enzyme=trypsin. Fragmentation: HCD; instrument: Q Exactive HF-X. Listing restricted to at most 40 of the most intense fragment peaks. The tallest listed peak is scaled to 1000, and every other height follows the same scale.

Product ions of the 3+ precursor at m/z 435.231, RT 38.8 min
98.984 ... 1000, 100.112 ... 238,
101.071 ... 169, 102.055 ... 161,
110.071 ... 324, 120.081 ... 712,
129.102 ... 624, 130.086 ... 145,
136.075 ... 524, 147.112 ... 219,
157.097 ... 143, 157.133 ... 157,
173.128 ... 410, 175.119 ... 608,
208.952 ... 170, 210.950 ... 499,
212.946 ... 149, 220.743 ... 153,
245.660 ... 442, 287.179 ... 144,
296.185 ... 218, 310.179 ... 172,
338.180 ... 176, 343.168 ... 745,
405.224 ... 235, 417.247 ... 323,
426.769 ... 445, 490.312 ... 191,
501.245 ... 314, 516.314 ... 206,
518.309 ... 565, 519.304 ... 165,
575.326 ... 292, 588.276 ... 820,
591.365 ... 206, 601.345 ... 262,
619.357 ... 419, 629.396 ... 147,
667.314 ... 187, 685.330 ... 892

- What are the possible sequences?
  FRTLTPSYYR
Conf.: very high, 99%

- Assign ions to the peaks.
  120.081 (Imm-F), 136.075 (Imm-Y), 175.119 (y1), 310.179 (b5++), 338.180 (y2), 343.168 (y5++), 405.224 (b3), 490.312 (a4), 501.245 (y3), 518.309 (b4), 588.276 (y4), 601.345 (b5-H2O), 619.357 (b5), 667.314 (y5-H2O), 685.330 (y5)

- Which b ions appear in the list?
  b3, b4 and b5.

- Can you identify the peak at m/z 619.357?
  At m/z 619.357 the ion is b5, which denotes the first 5 residues (FRTLT), charge 1+.

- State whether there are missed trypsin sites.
  It contains 1, located after R2.